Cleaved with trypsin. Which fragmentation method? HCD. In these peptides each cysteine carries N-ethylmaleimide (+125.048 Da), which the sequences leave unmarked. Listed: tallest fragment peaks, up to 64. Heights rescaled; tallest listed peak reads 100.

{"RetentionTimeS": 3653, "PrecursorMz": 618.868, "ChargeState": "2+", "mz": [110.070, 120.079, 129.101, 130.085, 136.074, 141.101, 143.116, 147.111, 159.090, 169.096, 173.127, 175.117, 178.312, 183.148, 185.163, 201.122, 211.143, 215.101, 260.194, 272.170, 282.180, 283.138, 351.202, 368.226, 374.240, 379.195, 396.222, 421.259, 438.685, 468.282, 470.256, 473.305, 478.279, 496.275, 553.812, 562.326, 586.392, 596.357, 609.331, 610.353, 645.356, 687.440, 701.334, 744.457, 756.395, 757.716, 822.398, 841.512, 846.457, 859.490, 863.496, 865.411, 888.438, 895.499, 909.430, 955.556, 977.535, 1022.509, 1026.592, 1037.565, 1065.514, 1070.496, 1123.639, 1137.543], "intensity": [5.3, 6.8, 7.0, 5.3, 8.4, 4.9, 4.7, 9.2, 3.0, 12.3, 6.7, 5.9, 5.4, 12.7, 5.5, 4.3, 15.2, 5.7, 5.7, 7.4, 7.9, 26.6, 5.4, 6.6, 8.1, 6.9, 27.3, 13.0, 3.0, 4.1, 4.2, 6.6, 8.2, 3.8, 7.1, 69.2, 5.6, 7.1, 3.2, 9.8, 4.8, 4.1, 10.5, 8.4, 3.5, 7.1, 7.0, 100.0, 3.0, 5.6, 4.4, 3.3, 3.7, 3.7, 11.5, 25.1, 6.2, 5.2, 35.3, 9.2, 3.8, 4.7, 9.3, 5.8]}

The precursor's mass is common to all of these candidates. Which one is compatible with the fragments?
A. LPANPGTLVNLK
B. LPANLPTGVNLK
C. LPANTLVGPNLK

LPANPGTLVNLK, candidate A.

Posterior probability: 0.99
Matched peaks:
147.111 → y1
260.194 → y2
374.240 → y3
473.305 → y4
586.392 → y5
687.440 → y6
744.457 → y7
841.512 → y8
421.259 → y8 2+
955.556 → y9
478.279 → y9 2+
1026.592 → y10
1123.639 → y11
562.326 → y11 2+
211.143 → b2
282.180 → b3
396.222 → b4
863.496 → b9
977.535 → b10
129.101 → y1-H2O
130.085 → y1-NH3
553.812 → y11-NH3 2+
379.195 → b4-NH3
846.457 → b9-NH3
183.148 → a2
368.226 → a4
610.353 → precursor-NH3 2+
141.101 → internal PA-CO
169.096 → internal PA
283.138 → internal PAN
468.282 → internal PGTLV